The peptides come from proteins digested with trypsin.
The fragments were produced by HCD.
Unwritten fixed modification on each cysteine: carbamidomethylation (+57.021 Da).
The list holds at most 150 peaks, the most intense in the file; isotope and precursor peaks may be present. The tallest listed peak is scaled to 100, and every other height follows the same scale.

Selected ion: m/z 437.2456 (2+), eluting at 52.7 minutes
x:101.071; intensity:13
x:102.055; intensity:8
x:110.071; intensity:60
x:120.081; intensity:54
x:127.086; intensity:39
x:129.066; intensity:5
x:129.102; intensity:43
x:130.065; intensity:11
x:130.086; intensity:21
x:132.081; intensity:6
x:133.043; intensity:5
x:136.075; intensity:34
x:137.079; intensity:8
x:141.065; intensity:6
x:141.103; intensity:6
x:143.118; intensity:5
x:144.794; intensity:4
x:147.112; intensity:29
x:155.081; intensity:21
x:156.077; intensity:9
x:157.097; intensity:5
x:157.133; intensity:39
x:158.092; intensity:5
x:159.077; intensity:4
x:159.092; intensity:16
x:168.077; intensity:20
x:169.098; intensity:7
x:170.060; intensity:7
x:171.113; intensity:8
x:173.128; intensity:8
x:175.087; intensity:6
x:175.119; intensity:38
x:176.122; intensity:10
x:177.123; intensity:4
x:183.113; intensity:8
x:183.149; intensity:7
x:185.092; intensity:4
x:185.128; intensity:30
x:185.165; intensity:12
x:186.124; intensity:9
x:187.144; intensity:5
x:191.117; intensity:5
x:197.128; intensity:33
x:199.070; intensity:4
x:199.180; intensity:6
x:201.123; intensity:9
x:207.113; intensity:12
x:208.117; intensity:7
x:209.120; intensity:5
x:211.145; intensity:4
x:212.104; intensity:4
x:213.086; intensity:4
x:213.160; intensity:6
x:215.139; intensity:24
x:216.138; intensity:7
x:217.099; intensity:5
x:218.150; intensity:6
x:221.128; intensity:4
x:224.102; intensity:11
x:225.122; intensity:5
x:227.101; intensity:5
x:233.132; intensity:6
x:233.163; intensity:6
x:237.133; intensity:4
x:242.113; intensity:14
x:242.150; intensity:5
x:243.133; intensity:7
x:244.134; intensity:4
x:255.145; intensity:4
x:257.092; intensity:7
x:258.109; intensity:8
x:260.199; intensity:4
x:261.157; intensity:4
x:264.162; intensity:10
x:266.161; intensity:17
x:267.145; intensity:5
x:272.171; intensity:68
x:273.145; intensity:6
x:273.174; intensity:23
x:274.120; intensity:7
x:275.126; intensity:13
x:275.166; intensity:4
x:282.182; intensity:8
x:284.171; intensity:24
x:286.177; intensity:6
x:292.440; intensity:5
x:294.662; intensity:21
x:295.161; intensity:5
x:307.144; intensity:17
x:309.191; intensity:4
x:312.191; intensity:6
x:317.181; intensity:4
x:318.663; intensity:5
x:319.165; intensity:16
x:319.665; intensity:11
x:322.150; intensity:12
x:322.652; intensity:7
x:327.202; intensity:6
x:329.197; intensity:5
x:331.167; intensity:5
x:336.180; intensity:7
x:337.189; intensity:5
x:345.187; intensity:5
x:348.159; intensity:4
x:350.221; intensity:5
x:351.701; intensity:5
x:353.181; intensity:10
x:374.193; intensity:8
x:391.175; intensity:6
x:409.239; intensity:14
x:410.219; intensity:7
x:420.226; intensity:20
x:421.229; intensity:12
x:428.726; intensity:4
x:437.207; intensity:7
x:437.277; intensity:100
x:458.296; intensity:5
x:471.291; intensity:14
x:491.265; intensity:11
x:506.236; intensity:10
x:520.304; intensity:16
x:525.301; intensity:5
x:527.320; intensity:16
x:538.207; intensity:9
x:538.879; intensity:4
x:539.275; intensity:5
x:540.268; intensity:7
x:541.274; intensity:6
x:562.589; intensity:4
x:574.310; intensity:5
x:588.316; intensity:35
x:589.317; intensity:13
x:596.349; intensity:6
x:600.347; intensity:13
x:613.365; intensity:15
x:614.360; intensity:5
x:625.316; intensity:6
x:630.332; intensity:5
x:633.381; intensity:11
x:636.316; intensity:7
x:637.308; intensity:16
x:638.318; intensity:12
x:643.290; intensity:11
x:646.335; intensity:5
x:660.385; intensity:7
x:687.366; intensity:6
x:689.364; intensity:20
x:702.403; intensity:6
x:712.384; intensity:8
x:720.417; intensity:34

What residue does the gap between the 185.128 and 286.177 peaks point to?
They sit 101.049 apart, and that matches threonine (T) (residue mass 101.048).

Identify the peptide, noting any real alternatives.
ALTPALCK (confidence 99%)

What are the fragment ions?
129.102 (y(1)-H2O), 130.086 (y(1)-NH3), 133.043 (imm(C(cam))), 147.112 (y(1)), 157.133 (a(2)), 185.128 (b(2)), 286.177 (b(3)), 294.662 (y(5)++), 307.144 (y(2)), 336.180 (y(6)-H2O++), 345.187 (y(6)++), 420.226 (y(3)), 491.265 (y(4)), 588.316 (y(5)), 589.317 (y(5) iso1), 689.364 (y(6))

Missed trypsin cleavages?
No missed cleavages.

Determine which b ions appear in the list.
b2 and b3.